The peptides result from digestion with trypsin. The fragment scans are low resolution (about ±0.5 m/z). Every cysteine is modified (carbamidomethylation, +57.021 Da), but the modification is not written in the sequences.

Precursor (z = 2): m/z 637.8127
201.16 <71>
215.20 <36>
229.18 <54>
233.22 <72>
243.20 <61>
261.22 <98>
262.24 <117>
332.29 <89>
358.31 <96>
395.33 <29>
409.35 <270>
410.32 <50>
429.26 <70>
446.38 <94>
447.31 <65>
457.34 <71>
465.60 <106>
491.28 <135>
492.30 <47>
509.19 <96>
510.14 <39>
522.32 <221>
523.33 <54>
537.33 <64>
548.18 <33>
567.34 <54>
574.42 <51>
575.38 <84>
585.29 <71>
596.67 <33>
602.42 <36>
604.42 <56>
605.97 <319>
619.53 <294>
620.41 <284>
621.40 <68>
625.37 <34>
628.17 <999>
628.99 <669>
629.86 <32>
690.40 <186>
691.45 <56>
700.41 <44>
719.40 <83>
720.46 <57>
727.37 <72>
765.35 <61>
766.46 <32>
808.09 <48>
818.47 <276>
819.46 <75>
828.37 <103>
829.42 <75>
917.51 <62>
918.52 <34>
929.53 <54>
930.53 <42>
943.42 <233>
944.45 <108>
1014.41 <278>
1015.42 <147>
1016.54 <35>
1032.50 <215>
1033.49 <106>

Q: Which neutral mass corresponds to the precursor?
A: In daltons, 1273.611, from (m/z − 1.00728) × 2.

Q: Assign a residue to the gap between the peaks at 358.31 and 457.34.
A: Subtraction gives 99.03, which matches the residue mass of valine (V) (99.07).

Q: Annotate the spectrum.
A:
y4	446.38
y5 +E	575.38
y6 +D	690.40
y7 +Q	818.47
y8 +V	917.51
y9 +D	1032.50
b2 +LE	243.20
b3 +D	358.31
b4 +V	457.34
b5 +Q	585.29
b6 +D	700.41
b7 +E	829.42
b5-H2O	567.34
a2	215.20
y6 isotope	691.45
y7 isotope	819.46
y8 isotope	918.52
y9 isotope	1033.49

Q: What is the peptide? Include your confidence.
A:
- LEDVQDEGTLR [secure]